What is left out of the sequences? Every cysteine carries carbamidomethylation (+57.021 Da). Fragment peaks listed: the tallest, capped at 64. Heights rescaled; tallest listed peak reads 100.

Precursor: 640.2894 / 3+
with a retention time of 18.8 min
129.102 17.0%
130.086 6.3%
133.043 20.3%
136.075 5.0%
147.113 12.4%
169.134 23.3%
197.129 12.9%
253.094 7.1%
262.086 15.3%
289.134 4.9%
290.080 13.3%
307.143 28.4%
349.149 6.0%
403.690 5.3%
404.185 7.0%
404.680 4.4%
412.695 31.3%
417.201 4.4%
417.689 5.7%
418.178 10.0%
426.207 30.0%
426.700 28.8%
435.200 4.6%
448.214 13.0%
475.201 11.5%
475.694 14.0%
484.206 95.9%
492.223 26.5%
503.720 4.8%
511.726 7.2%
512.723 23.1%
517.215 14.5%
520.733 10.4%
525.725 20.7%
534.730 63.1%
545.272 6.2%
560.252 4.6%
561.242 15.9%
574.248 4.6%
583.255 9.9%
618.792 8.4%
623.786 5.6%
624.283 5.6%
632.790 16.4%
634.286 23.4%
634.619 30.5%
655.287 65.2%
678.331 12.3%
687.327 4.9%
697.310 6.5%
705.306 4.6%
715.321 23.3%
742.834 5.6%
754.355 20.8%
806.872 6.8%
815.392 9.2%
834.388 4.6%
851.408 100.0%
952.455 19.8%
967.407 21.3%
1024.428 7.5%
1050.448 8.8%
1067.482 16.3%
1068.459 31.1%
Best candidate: CEARPTHDTPVYGQCK
Confidence: very strong, 99%
Elemental formula: C79H123N25O27S2; Explained intensity: 82%; Peptide ends: one end was not made by the enzyme; Order taken from the database: C1-E2, A3-R4, P5-T6
Peak labels: 129.102 (y1-H2O), 130.086 (y1-NH3), 133.043 (a1), 136.075 (immonium Y), 147.113 (y1), 169.134 (int PV-CO), 197.129 (int PV), 253.094 (int HD), 262.086 (a2), 289.134 (y2-H2O), 290.080 (b2), 307.143 (y2), 349.149 (int YGQ), 417.689 (b7-H2O^2+), 418.178 (y3-NH3), 426.207 (y7^2+), 435.200 (y3), 475.201 (y4-NH3), 475.694 (b8-NH3^2+), 484.206 (b8^2+), 492.223 (y4), 517.215 (b4), 525.725 (b9-H2O^2+), 534.730 (b9^2+), 545.272 (int PVYGQ), 574.248 (b10-H2O^2+), 583.255 (b10^2+), 623.786 (b11-H2O^2+), 624.283 (b11-NH3^2+), 632.790 (b11^2+), 634.286 (p-H2O^3+), 634.619 (p-NH3^3+), 655.287 (y5), 687.327 (a6), 697.310 (b6-H2O), 705.306 (int PVYGQC), 715.321 (b6), 742.834 (b13^2+), 754.355 (y6), 815.392 (y14^2+), 834.388 (y7-NH3), 851.408 (y7), 952.455 (y8), 967.407 (b8), 1050.448 (b9-H2O), 1067.482 (y9), 1068.459 (b9)

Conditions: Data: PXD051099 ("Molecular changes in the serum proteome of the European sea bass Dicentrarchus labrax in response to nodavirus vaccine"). Sample: Dicentrarchus labrax. Conditions of this sample: material: blood serum. Digest: trypsin. Instrument: Orbitrap Exploris 480.